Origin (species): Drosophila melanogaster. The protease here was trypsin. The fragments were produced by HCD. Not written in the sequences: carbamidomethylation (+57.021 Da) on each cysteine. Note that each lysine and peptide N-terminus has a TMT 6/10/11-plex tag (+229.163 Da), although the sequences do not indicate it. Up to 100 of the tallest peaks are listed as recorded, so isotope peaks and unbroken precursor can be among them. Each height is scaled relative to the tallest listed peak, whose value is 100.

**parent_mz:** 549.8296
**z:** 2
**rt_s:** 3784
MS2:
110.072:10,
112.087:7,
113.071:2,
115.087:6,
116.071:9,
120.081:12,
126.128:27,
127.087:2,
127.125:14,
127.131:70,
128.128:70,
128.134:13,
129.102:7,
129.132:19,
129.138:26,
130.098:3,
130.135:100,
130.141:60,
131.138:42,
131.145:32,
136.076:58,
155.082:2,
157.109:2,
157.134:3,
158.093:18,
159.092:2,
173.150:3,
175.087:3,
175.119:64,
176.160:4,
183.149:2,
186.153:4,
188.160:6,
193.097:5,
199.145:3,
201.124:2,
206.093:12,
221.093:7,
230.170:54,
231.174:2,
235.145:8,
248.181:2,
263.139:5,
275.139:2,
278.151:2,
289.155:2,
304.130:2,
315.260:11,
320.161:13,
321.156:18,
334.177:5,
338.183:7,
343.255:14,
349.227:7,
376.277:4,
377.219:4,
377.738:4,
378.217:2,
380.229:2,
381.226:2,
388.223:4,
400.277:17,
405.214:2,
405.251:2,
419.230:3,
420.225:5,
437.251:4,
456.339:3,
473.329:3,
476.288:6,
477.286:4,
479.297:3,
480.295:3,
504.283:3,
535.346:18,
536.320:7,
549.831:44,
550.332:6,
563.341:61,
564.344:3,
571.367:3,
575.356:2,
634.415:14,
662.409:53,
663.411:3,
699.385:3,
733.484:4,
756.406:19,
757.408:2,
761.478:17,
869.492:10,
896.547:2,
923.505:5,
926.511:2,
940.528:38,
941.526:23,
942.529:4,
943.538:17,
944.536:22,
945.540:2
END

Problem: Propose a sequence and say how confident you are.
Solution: LGYVVYR (confident, 99%)

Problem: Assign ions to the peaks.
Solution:
immonium R-NH3: 112.087
reporter ion: 126.128
reporter ion: 127.125
reporter ion: 127.131
reporter ion: 128.128
reporter ion: 128.134
reporter ion: 129.132
reporter ion: 129.138
reporter ion: 130.135
reporter ion: 130.141
reporter ion: 131.138
reporter ion: 131.145
immonium Y: 136.076
y1-H2O: 157.109
y1-NH3: 158.093
y1: 175.119
internal GY-CO: 193.097
internal VV: 199.145
internal GY: 221.093
cleaved tag: 230.170
cleaved tag iso1: 231.174
internal YV-CO: 235.145
internal YV: 263.139
a1: 315.260
internal GYV: 320.161
y2-NH3: 321.156
y2: 338.183
b1: 343.255
b2: 400.277
internal GYVV: 419.230
y3-NH3: 420.225
y3: 437.251
a3: 535.346
y4: 536.320
p++: 549.831
p++ iso1: 550.332
b3: 563.341
b3 iso1: 564.344
a4: 634.415
b4: 662.409
b4 iso1: 663.411
y5: 699.385
a5: 733.484
y6: 756.406
y6 iso1: 757.408
b5: 761.478

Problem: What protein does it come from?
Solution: NADH dehydrogenase [ubiquinone] 1 alpha subcomplex subunit 3 (NdufA3, Q9W380), residues 56 to 62.

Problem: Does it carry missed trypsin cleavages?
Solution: None were missed.